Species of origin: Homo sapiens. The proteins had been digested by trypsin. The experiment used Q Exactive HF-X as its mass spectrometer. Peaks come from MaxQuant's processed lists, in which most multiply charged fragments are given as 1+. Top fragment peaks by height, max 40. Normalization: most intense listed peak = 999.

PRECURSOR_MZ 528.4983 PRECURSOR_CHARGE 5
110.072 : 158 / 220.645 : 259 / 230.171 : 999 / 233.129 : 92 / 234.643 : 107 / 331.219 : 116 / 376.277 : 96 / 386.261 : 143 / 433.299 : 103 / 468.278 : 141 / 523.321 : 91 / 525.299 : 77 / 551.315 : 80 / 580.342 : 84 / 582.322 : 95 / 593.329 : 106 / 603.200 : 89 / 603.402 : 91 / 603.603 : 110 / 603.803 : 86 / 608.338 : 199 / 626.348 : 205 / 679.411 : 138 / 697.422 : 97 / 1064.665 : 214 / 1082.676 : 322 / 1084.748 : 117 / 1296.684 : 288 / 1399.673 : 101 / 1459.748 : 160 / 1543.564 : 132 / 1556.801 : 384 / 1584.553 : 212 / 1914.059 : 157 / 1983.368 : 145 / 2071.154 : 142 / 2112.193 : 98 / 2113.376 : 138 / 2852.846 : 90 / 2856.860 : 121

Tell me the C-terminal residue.
Lysine, symbol K.

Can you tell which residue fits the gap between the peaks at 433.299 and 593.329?
A gap of 160.030 fits cysteine (C) with carbamidomethylation, residue mass 160.031.

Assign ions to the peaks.
376.277 -> y1 +K[+229.1629]; 433.299 -> y2 +G; 593.329 -> y3 +C[+57.0215]; 1296.684 -> y7; 1459.748 -> y8 +Y; 1556.801 -> y9 +P; 1914.059 -> y10 +K[+229.1629]; 331.219 -> b1 +[+229.1629]-T; 468.278 -> b2 +H; 234.643 -> b2(2+); 626.348 -> b4 +TG; 1082.676 -> b6 +VK[+229.1629]; 551.315 -> b3-18; 608.338 -> b4-18; 1064.665 -> b6-18; 110.072 -> imm(H); 230.171 -> intact tag

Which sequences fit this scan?
[+229.1629]-THTGVK[+229.1629]PYGC[+57.0215]K[+229.1629]EC[+57.0215]GK[+229.1629] - confident, 99%

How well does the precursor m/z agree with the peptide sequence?
The deviation from the calculated m/z of 528.4981 is +0.3 ppm.

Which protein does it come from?
Zinc finger protein 670 (ZNF670, Q9BS34), residues 330 to 344.

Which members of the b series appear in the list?
b1, b2, b4 and b6.